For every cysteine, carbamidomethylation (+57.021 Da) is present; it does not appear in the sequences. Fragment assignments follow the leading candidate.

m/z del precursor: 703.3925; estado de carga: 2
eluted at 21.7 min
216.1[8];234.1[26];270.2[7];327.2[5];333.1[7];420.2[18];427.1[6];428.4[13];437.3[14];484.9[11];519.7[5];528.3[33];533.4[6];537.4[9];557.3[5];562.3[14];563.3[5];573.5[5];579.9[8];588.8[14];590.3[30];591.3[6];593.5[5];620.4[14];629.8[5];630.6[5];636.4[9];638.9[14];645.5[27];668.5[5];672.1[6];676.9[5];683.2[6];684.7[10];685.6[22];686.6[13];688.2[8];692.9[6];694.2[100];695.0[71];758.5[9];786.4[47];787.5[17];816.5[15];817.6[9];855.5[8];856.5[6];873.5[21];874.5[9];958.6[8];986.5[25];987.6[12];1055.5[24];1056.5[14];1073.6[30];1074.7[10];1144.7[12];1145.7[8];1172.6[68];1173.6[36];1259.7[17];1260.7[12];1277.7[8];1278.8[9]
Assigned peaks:
216.1  y2-H2O
234.1  y2
333.1  y3
420.2  y4
427.1  b4
437.3  b8 2+
533.4  y5
537.4  b10 2+
562.3  a5
590.3  b5
591.3  b5 M+1
620.4  y6
694.2  precursor-H2O 2+
758.5  a7
786.4  b7
787.5  b7 M+1
816.5  y8
817.6  y8 M+1
855.5  b8-H2O
873.5  b8
874.5  b8 M+1
958.6  a9
986.5  b9
987.6  b9 M+1
1055.5  b10-H2O
1073.6  b10
1074.7  b10 M+1
1144.7  a11
1172.6  b11
1173.6  b11 M+1
1259.7  b12
1260.7  b12 M+1
First choice: RGVNYPVSLSVSK [99%]
Mods: none
Theoretical neutral mass: 1404.7725 Da
Precursor error: -1.5 ppm
Explained intensity: 63%
Bond coverage: 8 of 12
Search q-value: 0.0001
Protein match: Uncharacterized protein (Tb04.1D20.370, Q57Y20)
Protein positions: 547-559
Protein's organism: Trypanosoma brucei
Neutral mass: 1404.770 Da
Order not fixed by the main ion series: R1-N4, P6-V7

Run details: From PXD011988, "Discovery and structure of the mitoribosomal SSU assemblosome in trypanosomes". organism=Trypanosoma brucei brucei TREU927. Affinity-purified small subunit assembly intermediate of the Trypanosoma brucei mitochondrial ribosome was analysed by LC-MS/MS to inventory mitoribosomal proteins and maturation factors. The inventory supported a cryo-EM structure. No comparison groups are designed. Sample details: strain: TREU927; material: affinity-purified mitoribosomal small subunit assembly intermediate. The digest was prepared with trypsin. Spectra were acquired on LTQ Orbitrap Elite. Fragment m/z values are accurate only to about 0.5.